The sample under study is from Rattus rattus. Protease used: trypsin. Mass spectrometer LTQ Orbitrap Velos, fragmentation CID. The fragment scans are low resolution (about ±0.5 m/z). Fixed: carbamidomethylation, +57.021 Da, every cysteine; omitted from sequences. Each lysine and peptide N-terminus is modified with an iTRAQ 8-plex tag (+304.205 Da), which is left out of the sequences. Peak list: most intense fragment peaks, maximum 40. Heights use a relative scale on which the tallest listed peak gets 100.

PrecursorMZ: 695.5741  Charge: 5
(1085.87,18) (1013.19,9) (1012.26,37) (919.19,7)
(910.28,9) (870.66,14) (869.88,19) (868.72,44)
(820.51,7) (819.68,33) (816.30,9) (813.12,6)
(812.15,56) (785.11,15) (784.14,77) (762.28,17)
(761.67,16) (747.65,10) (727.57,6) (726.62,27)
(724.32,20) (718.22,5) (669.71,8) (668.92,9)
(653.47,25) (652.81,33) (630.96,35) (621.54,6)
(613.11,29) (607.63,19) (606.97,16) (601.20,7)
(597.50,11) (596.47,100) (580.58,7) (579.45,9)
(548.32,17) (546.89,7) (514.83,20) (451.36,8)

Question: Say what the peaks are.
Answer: y1 +K (451.36); y2 +P (548.32); y6^2 (514.83); y7^2 +Y (596.47); y8^2 +L (652.81); y9^2 +F (726.62); y10^2 +D (784.14); y11^2 +A (819.68); b8^2 (747.65); b9^2 +E (812.15); b10^2 +L (868.72); b11^2 +T (919.19); b13^2 +AD (1012.26); b14^2 +F (1085.87); b11-H2O^2 (910.28)

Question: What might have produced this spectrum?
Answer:
- KIEIDNGDELTADFLYDEVHPK (confidence 0.99)

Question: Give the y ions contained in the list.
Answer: y1, y2, y6, y7, y8, y9, y10 and y11.

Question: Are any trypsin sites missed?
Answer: Total missed: 1 (after K1).